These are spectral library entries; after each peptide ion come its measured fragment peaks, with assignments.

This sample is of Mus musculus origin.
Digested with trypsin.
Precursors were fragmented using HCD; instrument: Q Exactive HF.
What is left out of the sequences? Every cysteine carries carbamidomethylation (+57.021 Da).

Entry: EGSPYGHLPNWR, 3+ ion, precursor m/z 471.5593
120.081 / 76
129.102 / 27
130.065 / 9
130.087 / 14
136.075 / 65 (immonium Y)
141.066 / 5
147.112 / 20
155.081 / 4
158.092 / 16 (y1-NH3)
159.076 / 5 (a2)
159.092 / 8 (immonium W)
167.093 / 11
169.060 / 11 (b2-H2O)
170.060 / 4
173.128 / 11
175.119 / 54 (y1)
177.102 / 9
178.061 / 9
183.149 / 10
185.129 / 4
185.165 / 5
187.071 / 7 (b2)
187.144 / 9
195.087 / 29
199.180 / 22
200.139 / 4
201.123 / 7
211.143 / 9
213.159 / 4
223.155 / 10
227.174 / 10
228.133 / 10
229.116 / 13
233.127 / 17
244.164 / 4
246.144 / 16
249.160 / 9
251.149 / 11
286.649 / 9 (y4²⁺)
288.203 / 22
304.972 / 9
307.139 / 8
308.173 / 7 (internal GHL)
329.191 / 4
358.148 / 19 (internal YGH)
361.199 / 5 (y2)
369.187 / 18
403.229 / 9
411.718 / 8 (y6²⁺)
427.209 / 15
440.233 / 7 (y7²⁺)
455.203 / 14 (internal PYGH)
475.240 / 11 (y3)
482.272 / 12
521.764 / 4 (y8²⁺)
550.302 / 10
555.266 / 5 (y4-NH3)
572.292 / 100 (y4)
685.377 / 22 (y5)
736.382 / 4
793.403 / 8
822.440 / 4 (y6)
879.454 / 16 (y7)
1042.518 / 9 (y8)
Confidence: 0.99

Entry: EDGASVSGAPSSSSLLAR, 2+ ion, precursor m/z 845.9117
120.081 / 6
129.102 / 25
130.086 / 9
136.075 / 10
141.102 / 4
147.112 / 12
159.112 / 3 (internal SV-CO)
175.118 / 25 (y1)
185.092 / 4 (internal PS)
187.107 / 3 (internal SV)
198.087 / 3 (internal GAS-H2O)
201.123 / 3 (internal SL)
215.138 / 6
216.097 / 9 (internal GAS)
217.082 / 3 (a2)
227.066 / 13 (b2-H2O)
230.112 / 3
243.133 / 3
244.092 / 7 (internal DGA)
244.165 / 7
245.076 / 4 (b2)
246.153 / 3 (y2)
256.092 / 4
256.128 / 3 (internal APS)
258.145 / 3 (internal ASV)
260.195 / 4
284.086 / 13 (b3-H2O)
298.139 / 3
302.098 / 11 (b3)
304.980 / 6
313.113 / 7
327.129 / 9
331.126 / 3 (internal DGAS)
331.233 / 3
345.138 / 4 (a4)
355.124 / 11 (b4-H2O)
359.240 / 3 (y3)
373.134 / 7 (b4)
384.188 / 7
387.130 / 4
412.181 / 3
424.143 / 15
427.180 / 4
442.156 / 16 (b5-H2O)
460.161 / 3
470.188 / 4
495.220 / 3
513.230 / 4
523.218 / 3
686.318 / 7
733.421 / 3 (y7)
827.387 / 3
872.421 / 3
899.496 / 4 (y9-H2O)
917.501 / 100 (y9)
928.426 / 3
988.541 / 14 (y10)
1045.560 / 42 (y11)
1114.568 / 3
1115.584 / 3
1132.592 / 89 (y12)
1229.578 / 3
1231.663 / 16 (y13)
1318.690 / 20 (y14)
Confidence: 0.99

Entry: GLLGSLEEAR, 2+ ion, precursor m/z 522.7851
120.081 / 42
129.102 / 39
130.065 / 19
130.086 / 29
131.117 / 7
133.060 / 9
136.075 / 30
143.117 / 62 (a2)
147.112 / 35
155.117 / 5
157.133 / 24
158.092 / 9 (y1-NH3)
159.092 / 7
170.060 / 4
171.112 / 35 (b2)
173.128 / 50
175.118 / 50 (y1)
183.112 / 10
185.128 / 18
187.107 / 6
197.128 / 4
199.180 / 7
201.123 / 30
217.133 / 4
229.116 / 16
235.107 / 6
239.175 / 4
240.135 / 8 (internal LGS-H2O)
242.149 / 6
243.133 / 5
246.155 / 25 (y2)
246.180 / 7
249.097 / 6
253.093 / 3
258.144 / 12 (internal LGS)
260.196 / 5
263.101 / 9
286.140 / 6
301.058 / 4
304.160 / 9
312.178 / 18
317.218 / 10
359.187 / 4
375.196 / 12 (y3)
430.300 / 6
439.157 / 5
441.218 / 7
504.239 / 22 (y4)
547.289 / 5
554.304 / 14
617.323 / 26 (y5)
704.354 / 22 (y6)
717.364 / 24
728.363 / 6
743.367 / 7 (y7-H2O)
744.356 / 5 (y7-NH3)
745.369 / 8
746.381 / 14
761.376 / 100 (y7)
816.434 / 10
856.451 / 4 (y8-H2O)
859.470 / 12
874.459 / 34 (y8)
931.465 / 11
Confidence: 0.99

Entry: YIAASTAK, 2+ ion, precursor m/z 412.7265
120.081 / 2
127.086 / 3
128.094 / 3
129.102 / 18 (y1-H2O)
130.086 / 8 (y1-NH3)
136.075 / 100 (immonium Y)
141.102 / 2
143.081 / 5 (internal AA)
147.043 / 2
147.112 / 13 (y1)
156.076 / 3
171.076 / 3
175.118 / 4
185.128 / 2 (internal IA)
195.087 / 3
200.139 / 3 (y2-H2O)
201.123 / 2 (y2-NH3)
204.137 / 3
212.101 / 3 (internal AAS-H2O)
214.119 / 2
218.149 / 12 (y2)
223.153 / 3
224.102 / 2
230.113 / 3 (internal AAS)
239.113 / 3
242.113 / 5
248.114 / 4
249.159 / 46 (a2)
251.149 / 2
266.124 / 13
266.159 / 6
277.155 / 4 (b2)
284.134 / 5
284.170 / 6
287.134 / 2
291.609 / 3
295.139 / 4
297.571 / 2
304.064 / 2
306.085 / 2
313.149 / 9
319.196 / 9 (y3)
331.160 / 3 (internal AAST)
339.166 / 2
341.193 / 2
346.130 / 2
353.181 / 3
366.175 / 4
374.125 / 8
384.183 / 3
394.217 / 4
402.123 / 4
402.196 / 2
406.228 / 10 (y4)
415.160 / 2
419.147 / 3
477.265 / 7 (y5)
512.281 / 2
530.290 / 3 (y6-H2O)
548.302 / 40 (y6)
574.330 / 3
587.347 / 2
661.382 / 7 (y7)
687.416 / 2
Confidence: 0.99